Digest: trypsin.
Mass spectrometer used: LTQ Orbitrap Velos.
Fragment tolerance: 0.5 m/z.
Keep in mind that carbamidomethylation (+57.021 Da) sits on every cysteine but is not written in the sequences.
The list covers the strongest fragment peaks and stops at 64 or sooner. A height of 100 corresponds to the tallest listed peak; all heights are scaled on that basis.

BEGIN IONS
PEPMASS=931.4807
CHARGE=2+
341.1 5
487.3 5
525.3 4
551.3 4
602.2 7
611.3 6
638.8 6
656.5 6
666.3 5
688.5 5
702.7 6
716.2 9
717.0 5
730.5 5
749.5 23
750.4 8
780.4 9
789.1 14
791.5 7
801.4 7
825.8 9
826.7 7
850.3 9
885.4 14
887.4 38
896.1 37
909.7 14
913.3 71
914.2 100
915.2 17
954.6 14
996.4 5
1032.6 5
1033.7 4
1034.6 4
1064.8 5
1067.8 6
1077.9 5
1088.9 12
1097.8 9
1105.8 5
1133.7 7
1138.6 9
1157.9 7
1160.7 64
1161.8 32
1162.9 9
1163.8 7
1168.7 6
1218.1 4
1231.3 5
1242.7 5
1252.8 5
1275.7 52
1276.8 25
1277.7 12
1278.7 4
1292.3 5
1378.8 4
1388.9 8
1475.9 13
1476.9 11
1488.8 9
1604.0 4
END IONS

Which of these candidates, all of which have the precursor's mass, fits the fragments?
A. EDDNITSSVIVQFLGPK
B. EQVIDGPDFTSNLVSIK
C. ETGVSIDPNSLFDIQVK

Best fit: C
Series b and y, matched ions: 4 for A, 2 for B and 11 for C.

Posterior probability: 99%
Annotated peaks: [(487.3, "y4"), (749.5, "y6"), (1160.7, "y10"), (1275.7, "y11"), (1388.9, "y12"), (1475.9, "y13"), (1488.8, "b14"), (1242.7, "b12-18"), (885.4, "a9"), (750.4, "y6 isotope"), (1161.8, "y10 isotope"), (1276.8, "y11 isotope"), (1476.9, "y13 isotope")]